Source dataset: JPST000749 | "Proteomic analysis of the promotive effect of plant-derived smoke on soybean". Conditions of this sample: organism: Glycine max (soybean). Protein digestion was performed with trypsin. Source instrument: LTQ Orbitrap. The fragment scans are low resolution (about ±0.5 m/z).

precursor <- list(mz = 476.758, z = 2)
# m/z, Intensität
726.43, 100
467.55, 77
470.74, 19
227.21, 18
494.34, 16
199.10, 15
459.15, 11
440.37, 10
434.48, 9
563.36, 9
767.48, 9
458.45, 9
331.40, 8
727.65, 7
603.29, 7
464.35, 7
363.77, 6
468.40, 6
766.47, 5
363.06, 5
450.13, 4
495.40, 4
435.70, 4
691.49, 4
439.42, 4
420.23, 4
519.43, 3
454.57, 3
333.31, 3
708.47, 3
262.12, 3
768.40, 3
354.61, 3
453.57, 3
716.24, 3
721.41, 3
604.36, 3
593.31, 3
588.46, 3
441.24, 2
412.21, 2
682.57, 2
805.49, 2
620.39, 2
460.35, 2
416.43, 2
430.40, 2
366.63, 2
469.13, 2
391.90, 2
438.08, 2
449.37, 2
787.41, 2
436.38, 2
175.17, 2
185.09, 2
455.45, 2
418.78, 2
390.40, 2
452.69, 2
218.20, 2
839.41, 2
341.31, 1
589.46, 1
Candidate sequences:
1) LIYETASR: 98%
Modified residues: none
Elemental formula: C42H69N11O14
Matched intensity: 52%
Cleavages seen: 6 of 7
Order not fixed by the main ion series: none
Matched peaks:
y1 175.17
y2 262.12
y3 333.31
y4 434.48
y5 563.36
y6 726.43
y6++ 363.77
b2 227.21
b4 519.43
b5 620.39
b6 691.49
y6-H2O 708.47
precursor-H2O++ 467.55